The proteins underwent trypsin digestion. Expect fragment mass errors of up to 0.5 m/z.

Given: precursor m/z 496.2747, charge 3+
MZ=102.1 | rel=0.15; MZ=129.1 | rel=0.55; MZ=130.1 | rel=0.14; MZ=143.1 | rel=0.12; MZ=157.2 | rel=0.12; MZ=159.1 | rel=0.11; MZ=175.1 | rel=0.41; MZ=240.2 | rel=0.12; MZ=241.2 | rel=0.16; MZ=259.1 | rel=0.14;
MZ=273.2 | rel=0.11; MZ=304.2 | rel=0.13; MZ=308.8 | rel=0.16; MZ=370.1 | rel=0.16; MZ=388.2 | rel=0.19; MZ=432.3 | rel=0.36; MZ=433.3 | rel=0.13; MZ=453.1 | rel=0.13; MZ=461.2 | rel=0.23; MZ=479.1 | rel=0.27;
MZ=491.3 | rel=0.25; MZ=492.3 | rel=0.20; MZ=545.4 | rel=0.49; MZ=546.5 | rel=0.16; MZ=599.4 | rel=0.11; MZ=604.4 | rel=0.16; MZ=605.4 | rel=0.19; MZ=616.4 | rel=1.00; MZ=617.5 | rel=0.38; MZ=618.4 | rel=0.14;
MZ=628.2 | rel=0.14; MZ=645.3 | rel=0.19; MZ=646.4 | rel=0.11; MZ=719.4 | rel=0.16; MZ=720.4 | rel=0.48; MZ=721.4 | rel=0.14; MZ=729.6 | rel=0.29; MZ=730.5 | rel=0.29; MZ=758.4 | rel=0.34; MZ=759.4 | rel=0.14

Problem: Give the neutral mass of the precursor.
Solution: Using (m/z − 1.00728) × 3, the mass is 1485.802 Da.

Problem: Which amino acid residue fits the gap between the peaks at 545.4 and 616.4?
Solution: The peaks are 71.0 apart, matching alanine (A) with residue mass 71.0.

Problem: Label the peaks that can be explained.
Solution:
* 175.1 = y1 +R
* 304.2 = y2 +E
* 432.3 = y3 +K
* 545.4 = y4 +L
* 273.2 = y4^2+
* 616.4 = y5 +A
* 308.8 = y5^2+
* 729.6 = y6 +I
* 645.3 = b5
* 758.4 = b6 +L
* 157.2 = y1-H2O
* 599.4 = y5-NH3
* 240.2 = b2-H2O
* 241.2 = b2-NH3
* 628.2 = b5-NH3
* 433.3 = y3 13C
* 546.5 = y4 13C
* 617.5 = y5 13C
* 759.4 = b6 13C

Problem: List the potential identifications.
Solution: KEEEELIALKER
Probability: 0.99

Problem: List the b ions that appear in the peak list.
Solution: b5 and b6.

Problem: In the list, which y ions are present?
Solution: y1, y2, y3, y4, y5 and y6.

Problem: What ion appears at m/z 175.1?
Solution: m/z 175.1 is identified as y1, representing the last residue (R), charge 1+.

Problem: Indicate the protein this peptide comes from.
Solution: Troponin T, fast skeletal muscle (Tnnt3, Q9QZ47), residues 98 to 109.